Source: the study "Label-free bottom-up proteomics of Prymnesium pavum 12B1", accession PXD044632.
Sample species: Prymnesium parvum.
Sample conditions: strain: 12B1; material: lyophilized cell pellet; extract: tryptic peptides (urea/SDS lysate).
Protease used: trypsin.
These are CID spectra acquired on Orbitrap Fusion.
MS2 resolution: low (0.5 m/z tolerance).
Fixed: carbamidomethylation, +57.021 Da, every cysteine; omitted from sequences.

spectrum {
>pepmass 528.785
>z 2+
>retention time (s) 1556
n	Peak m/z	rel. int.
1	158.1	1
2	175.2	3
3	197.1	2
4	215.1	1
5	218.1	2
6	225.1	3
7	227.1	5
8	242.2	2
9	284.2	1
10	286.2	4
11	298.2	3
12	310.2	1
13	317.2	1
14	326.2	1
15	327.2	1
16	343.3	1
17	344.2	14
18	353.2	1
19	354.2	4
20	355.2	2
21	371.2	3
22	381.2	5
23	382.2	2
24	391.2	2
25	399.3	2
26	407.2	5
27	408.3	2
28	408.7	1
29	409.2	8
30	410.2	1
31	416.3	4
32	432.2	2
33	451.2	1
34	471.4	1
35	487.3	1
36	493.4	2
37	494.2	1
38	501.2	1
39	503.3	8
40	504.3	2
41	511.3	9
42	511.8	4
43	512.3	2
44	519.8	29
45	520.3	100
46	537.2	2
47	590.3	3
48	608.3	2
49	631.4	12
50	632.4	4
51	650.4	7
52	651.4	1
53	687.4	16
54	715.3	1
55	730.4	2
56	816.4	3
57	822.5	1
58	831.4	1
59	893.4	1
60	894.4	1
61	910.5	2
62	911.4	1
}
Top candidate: QPTVQADVAK - 0.99
Formula: C45H77N13O16
Calculated monoisotopic mass: 1055.5611 Da
Intensity explained: 23%
Backbone bonds with an ion: 4 of 9
Protein match: U-box domain-containing protein (AB1Y20_000925, A0AB34K825)
Position in protein: 494-503
Organism: Prymnesium parvum
Observed mass: 1055.555 Da
Stretches of unproven order: Q1-P2, A6-K10
Matched peaks:
ion	m/z
b4-NH3	409.2
b4-NH3 isotope	410.2
y8²⁺	416.3
y5	503.3
y5 isotope	504.3
parent-H2O²⁺	519.8
b5-NH3	537.2
y6	631.4
y6 isotope	632.4
y7	730.4